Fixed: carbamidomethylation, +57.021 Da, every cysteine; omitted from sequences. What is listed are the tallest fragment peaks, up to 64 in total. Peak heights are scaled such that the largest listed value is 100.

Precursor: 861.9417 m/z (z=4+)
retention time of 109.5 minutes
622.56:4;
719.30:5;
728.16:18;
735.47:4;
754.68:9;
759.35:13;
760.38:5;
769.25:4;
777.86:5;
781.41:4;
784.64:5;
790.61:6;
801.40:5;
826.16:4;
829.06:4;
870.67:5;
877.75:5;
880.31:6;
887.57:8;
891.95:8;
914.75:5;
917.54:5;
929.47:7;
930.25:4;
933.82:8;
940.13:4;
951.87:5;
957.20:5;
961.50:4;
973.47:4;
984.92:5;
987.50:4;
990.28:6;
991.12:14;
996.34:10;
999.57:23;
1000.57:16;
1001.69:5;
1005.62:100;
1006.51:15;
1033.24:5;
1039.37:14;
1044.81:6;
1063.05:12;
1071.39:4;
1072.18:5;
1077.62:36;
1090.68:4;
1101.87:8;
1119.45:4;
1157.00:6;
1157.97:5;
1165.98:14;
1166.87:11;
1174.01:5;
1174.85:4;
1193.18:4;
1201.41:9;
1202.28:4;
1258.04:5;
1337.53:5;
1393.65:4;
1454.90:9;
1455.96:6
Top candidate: no reliable match
Observed mass: 3443.738 Da

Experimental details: Recorded for this sample: organism: Mus musculus gut microbiota; material: stool; treatment: 15N-labelled diet; mixture: labelled sample plus unlabelled day 0 reference. Digestion enzyme: trypsin. Instrument: LTQ Orbitrap Elite; fragmentation: CID. The fragment scans are low resolution (about ±0.5 m/z).